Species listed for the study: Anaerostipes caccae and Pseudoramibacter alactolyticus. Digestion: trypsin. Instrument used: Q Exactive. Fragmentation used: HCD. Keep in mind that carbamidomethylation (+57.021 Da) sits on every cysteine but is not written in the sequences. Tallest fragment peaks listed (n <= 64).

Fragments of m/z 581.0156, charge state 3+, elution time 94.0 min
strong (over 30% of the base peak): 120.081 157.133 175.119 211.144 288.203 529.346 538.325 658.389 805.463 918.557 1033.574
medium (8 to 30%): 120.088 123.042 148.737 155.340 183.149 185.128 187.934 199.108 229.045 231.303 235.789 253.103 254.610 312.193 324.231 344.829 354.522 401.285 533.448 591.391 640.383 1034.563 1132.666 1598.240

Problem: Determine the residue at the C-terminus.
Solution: Arginine, written R.

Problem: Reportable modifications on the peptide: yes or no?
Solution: No, none to report.

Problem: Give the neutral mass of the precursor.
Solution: The calculation (m/z − 1.00728) × 3 returns 1740.025 Da.

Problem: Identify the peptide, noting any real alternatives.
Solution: {"ALTPLIVDLFEQILR": "99%"}

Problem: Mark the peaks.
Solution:
175.119,y1
288.203,y2
401.285,y3
529.346,y4
658.389,y5
805.463,y6
1033.574,y8
185.128,b2
640.383,y5-18
591.391,b6-18
157.133,a2
183.149,int PL-28
199.108,int TP
211.144,int PL
312.193,int LTP
324.231,int PLI
538.325,int PLIVD
120.081,Imm-F

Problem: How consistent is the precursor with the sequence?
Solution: Theoretical m/z = 581.0135, thus error = +3.7 ppm.

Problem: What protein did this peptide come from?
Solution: Putative CRISPR-associated protein, Csm6 family (HMP0721_1306, E6MH22, Pseudoramibacter alactolyticus), residues 285 to 299.